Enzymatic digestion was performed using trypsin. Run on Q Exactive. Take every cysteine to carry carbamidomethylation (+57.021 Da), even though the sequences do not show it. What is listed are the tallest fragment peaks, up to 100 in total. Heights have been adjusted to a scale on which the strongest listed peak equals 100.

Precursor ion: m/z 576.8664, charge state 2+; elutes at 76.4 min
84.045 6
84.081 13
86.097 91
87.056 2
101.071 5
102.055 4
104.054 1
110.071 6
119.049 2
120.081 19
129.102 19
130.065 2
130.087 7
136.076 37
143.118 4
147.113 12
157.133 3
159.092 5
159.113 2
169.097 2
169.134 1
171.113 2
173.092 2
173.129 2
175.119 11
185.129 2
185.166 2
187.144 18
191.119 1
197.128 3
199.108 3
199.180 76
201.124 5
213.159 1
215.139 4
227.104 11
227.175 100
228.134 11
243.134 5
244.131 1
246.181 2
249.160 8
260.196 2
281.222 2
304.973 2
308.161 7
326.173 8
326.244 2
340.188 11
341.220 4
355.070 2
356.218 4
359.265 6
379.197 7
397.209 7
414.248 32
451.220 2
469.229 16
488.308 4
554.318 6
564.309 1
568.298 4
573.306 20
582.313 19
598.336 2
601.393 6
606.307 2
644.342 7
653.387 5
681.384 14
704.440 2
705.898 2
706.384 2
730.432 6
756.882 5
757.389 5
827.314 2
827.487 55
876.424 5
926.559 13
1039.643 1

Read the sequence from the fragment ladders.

For precursor m/z 576.8664 and charge 2+: neutral mass 1151.718 Da.

y series, read from the C-terminus, beginning at water plus a proton (19.018):
y1 147.113: +128.095 = K
y2 246.181: +99.068 = V
y3 359.265: +113.084 = L/I
y4 488.308: +129.043 = E
y5 601.393: +113.085 = L/I
y6 730.432: +129.039 = E
y7 827.487: +97.055 = P
y8 926.559: +99.072 = V
y9 1039.643: +113.084 = L/I
Gap from the last y ion to MH+: 113.08 = L/I

Starting from a proton (1.007), the b series reads from the N-terminus:
b2 227.175: +226.168 = a mass that would fit L/I + L/I
b3 326.244: +99.069 = V

The peptide matched here is ILVPELELVK; its mass is calculated as 1151.717 Da. The mass differences alone cannot distinguish L from I.

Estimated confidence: 0.99
Assigned peaks: 84.045 Imm-E-18, 84.081 Imm-K-17, 86.097 Imm-L/I, 102.055 Imm-E, 129.102 y1-18, 130.087 y1-17, 147.113 y1, 169.134 internal-VP-28, 185.166 internal-LV-28, 197.128 internal-VP, 199.108 internal-PE-28, 199.180 a2, 213.159 internal-LV, 215.139 internal-EL-28, 227.104 internal-PE, 227.175 b2, 243.134 internal-EL, 246.181 y2, 308.161 internal-VPE-18, 326.173 internal-VPE, 326.244 b3, 340.188 internal-PEL, 356.218 internal-LEL, 359.265 y3, 414.248 y7(2+), 469.229 internal-PELE, 488.308 y4, 582.313 internal-PELEL, 601.393 y5, 681.384 internal-PELELV, 730.432 y6, 827.487 y7, 926.559 y8, 1039.643 y9